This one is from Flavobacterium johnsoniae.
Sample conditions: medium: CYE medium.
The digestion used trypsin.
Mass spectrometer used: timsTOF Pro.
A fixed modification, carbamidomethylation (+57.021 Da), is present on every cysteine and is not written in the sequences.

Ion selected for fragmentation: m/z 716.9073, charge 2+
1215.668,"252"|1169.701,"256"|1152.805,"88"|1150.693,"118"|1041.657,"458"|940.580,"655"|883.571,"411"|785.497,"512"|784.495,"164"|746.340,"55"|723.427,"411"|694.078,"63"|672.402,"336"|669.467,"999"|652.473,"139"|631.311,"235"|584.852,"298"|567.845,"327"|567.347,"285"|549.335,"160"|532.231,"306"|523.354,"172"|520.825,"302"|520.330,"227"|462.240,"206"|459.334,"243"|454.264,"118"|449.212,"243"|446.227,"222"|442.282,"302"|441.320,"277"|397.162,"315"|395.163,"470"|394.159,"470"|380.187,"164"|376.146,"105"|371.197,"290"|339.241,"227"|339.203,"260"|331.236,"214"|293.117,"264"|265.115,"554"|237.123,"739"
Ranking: {"TYEVGVDPIKLAK": 0.99}
PTMs: none
Precursor mass error: +1.9 ppm
Matched intensity: 54%
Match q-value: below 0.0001
Protein: Cobalt-zinc-cadmium resistance protein CzcA (SAMN05444388_1218, A0A1M5VXK3)
Residues: 185-197
Protein's organism: Flavobacterium johnsoniae
Neutral mass: 1431.800 Da
Peak assignments: {"331.236": "y3+", "459.334": "y4+", "669.467": "y6+", "784.495": "y7+", "883.571": "y8+", "442.282": "y8++", "940.580": "y9+", "520.330": "y10++", "584.852": "y11++", "265.115": "b2+", "394.159": "b3+", "1215.668": "b11+", "441.320": "y4-H2O+", "1150.693": "y11-H2O+", "376.146": "b3-H2O+", "532.231": "b5-H2O+", "631.311": "b6-H2O+", "746.340": "b7-H2O+", "237.123": "a2+", "339.241": "internal PIK", "454.264": "internal DPIK"}